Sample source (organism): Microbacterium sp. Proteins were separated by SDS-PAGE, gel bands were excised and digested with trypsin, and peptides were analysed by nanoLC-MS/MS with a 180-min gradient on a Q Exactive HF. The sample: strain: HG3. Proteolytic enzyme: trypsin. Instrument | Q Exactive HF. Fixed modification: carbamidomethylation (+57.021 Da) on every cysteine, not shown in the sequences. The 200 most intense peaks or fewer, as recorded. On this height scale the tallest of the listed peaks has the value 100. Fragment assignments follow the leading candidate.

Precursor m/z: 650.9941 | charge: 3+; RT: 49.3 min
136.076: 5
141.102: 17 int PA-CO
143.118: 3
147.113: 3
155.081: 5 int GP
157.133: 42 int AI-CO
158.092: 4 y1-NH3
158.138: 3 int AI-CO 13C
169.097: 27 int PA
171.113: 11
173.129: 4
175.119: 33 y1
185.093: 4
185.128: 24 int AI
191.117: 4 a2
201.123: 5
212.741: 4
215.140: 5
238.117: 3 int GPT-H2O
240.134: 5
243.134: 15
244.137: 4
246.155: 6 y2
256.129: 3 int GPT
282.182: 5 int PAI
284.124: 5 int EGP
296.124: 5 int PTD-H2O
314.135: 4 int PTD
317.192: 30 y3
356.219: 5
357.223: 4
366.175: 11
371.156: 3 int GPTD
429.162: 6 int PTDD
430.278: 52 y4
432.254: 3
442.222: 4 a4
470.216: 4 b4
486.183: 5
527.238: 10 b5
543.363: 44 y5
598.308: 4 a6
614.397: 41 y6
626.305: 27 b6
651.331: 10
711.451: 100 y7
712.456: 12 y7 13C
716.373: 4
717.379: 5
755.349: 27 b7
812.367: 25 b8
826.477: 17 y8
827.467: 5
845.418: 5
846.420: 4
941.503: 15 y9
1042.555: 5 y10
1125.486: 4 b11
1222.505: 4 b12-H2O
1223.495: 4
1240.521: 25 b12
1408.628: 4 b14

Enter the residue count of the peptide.
A total of 19 residues.

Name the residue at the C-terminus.
It is arginine (R).

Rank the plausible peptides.
1. AFNHGVEGPTDDPAILAAR - 99%

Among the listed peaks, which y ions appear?
y1, y2, y3, y4, y5, y6, y7, y8, y9 and y10.